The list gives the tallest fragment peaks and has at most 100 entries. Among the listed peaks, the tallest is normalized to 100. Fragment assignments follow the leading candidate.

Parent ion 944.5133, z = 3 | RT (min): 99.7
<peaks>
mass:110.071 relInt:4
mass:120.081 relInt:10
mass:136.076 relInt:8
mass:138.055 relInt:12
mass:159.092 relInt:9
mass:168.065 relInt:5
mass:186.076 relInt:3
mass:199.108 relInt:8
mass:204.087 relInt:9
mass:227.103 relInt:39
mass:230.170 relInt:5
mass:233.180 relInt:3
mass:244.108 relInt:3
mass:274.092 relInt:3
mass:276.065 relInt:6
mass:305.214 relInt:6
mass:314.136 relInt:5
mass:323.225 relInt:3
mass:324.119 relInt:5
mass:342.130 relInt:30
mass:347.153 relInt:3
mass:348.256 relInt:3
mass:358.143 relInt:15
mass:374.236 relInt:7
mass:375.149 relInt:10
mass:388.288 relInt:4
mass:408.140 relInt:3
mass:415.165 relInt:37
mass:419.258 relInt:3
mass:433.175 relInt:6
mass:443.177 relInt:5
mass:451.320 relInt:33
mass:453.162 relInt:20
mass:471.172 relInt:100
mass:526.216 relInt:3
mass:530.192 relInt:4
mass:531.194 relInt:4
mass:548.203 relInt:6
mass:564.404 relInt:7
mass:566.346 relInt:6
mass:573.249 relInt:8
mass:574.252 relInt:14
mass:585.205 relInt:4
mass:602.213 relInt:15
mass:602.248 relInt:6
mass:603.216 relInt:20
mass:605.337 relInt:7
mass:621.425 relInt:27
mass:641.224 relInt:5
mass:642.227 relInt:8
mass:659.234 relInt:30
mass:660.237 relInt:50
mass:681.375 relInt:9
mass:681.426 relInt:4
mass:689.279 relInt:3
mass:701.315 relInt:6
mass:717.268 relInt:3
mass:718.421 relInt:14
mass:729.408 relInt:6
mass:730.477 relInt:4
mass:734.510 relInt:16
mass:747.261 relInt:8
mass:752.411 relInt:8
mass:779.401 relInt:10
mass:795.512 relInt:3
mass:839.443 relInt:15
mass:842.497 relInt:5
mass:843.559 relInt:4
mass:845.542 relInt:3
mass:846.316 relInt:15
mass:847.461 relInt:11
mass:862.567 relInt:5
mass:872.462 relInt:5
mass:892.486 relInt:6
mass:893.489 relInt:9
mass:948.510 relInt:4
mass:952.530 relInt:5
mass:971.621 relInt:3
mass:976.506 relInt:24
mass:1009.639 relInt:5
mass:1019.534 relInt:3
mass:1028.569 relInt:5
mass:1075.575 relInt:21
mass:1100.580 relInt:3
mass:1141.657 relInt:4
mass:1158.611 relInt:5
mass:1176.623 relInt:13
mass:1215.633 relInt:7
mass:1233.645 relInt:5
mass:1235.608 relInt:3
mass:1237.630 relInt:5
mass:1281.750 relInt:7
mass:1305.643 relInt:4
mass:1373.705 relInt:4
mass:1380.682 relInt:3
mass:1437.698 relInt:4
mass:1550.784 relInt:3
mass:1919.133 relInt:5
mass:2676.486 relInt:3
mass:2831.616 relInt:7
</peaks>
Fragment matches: 120.081 (immonium F), 159.092 (immonium W), 305.214 (tag ion), 419.258 (b1+), 451.320 (y1+), 564.404 (y2+), 605.337 (b2+), 621.425 (y3+), 718.421 (b3+), 734.510 (y4+), 845.542 (y5-NH3+), 847.461 (b4+), 862.567 (y5+), 948.510 (a5+), 976.506 (b5+), 1009.639 (y6+), 1075.575 (b6+), 1158.611 (b7-H2O+), 1176.623 (b7+), 1215.633 (b8-H2O+), 1233.645 (b8+), 1281.750 (y9+), 1373.705 (b10-CH4SO+), 1380.682 (b9+), 1437.698 (b10+), 1550.784 (b11+)
Peptide: (tmtpro)-NWIEEVTGM(ox)GIGTNFQLGLK(tmtpro) (0.99)
Modifications: a TMTpro tag on the N-terminus, oxidation on M9 and a TMTpro tag on K20
Elemental formula: C115[13C]14H205N27[15N]4O37S
Calculated mass: 2830.5184 Da
Explained intensity: 26%
Backbone bonds with an ion: 17 of 19
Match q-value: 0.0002
Observed mass: 2830.518 Da
Residues whose order the peaks leave open: G12-N14

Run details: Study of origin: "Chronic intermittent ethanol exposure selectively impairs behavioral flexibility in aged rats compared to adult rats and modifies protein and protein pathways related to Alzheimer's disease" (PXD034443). Source organism: Rattus norvegicus. Sample details: material: hippocampus; time: young adult (8 weeks old at start); tmt mix: ethanol gavage and water gavage rats; fraction: 13. Enzyme: trypsin. The instrument in this experiment was Q Exactive HF.